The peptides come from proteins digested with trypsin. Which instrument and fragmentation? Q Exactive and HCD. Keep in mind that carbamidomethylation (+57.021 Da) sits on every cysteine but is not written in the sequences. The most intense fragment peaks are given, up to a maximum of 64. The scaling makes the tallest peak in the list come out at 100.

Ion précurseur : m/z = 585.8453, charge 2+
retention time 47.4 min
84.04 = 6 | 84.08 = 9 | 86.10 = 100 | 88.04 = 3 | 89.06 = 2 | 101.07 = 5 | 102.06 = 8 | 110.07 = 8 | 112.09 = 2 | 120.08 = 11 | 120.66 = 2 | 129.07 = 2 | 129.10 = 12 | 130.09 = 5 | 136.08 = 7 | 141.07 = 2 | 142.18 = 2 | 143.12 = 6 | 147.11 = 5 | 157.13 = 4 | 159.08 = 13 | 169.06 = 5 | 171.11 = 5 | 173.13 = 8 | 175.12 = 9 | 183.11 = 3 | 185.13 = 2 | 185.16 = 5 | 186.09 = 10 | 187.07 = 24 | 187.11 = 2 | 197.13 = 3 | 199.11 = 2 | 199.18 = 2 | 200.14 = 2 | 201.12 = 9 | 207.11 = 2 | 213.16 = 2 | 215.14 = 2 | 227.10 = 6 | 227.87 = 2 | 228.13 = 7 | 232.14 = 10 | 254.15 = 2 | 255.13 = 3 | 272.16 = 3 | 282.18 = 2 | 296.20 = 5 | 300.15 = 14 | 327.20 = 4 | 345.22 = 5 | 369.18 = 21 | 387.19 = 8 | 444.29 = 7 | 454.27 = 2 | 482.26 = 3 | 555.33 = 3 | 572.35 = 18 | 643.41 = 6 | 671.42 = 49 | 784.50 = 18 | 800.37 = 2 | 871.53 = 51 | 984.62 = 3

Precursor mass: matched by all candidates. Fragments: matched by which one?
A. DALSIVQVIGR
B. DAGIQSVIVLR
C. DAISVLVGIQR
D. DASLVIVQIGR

The answer is DALSIVQVIGR, option A.

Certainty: confident, 99%
Peak labels: [(84.04, "Q-NH3 immonium"), (86.10, "L/I immonium"), (88.04, "a1"), (101.07, "Q immonium"), (112.09, "R-NH3 immonium"), (143.12, "internal-IG-CO"), (157.13, "internal-AL-CO"), (159.08, "a2"), (169.06, "b2-H2O"), (171.11, "internal-IG"), (173.13, "internal-LS-CO"), (175.12, "y1"), (183.11, "internal-LS-H2O"), (185.13, "internal-AL"), (185.16, "internal-IV-CO"), (187.07, "b2"), (200.14, "internal-VQ-CO"), (201.12, "internal-LS"), (213.16, "internal-IV"), (228.13, "internal-VQ"), (232.14, "y2"), (272.16, "a3"), (300.15, "b3"), (327.20, "internal-VQV"), (345.22, "y3"), (369.18, "b4-H2O"), (387.19, "b4"), (444.29, "y4"), (482.26, "b5-H2O"), (555.33, "y5-NH3"), (572.35, "y5"), (671.42, "y6"), (784.50, "y7"), (871.53, "y8"), (984.62, "y9")]